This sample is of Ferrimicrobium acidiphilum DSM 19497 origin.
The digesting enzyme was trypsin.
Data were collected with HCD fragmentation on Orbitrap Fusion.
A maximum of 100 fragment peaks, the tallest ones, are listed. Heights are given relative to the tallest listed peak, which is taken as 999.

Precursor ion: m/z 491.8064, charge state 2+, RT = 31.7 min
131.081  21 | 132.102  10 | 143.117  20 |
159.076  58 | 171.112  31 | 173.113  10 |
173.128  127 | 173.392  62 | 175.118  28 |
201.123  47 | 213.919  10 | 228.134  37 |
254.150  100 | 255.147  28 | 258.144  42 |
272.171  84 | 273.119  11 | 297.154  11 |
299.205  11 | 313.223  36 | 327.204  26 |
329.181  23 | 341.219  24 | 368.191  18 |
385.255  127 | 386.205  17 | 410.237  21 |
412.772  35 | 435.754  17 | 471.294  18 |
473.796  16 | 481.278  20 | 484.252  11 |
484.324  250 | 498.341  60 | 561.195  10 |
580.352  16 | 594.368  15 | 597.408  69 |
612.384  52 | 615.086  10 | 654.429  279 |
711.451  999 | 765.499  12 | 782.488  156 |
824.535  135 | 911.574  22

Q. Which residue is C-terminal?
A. Arginine (R)

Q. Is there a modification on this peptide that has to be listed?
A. No modifications to list.

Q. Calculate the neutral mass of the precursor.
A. 981.598 Da, which is the difference m/z − 1.00728 multiplied by 2.

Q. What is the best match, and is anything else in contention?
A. ASIGGLVLPR, very high, 99%

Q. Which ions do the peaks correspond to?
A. a2 131.08, IG-CO internal 143.12, b2 159.08, IG internal 171.11, SI-CO internal 173.13, y1 175.12, SI internal 201.12, IGG internal 228.13, b3-H2O 254.15, y2-NH3 255.15, SIG internal 258.14, y2 272.17, y5++ 299.21, GGLV internal 327.20, b4 329.18, IGGL internal 341.22, b5-H2O 368.19, y3 385.26, b5 386.21, y8++ 412.77, b6-H2O 481.28, y4 484.32, b7-H2O 580.35, y5 597.41, y6 654.43, b8 711.45, y8 824.54, y9 911.57

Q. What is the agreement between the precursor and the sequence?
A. We calculate m/z 491.8058, so the error is +1.2 ppm.

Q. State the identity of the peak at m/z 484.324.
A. Peak m/z 484.324 -> y4: the last 4 residues (VLPR), charge 1+.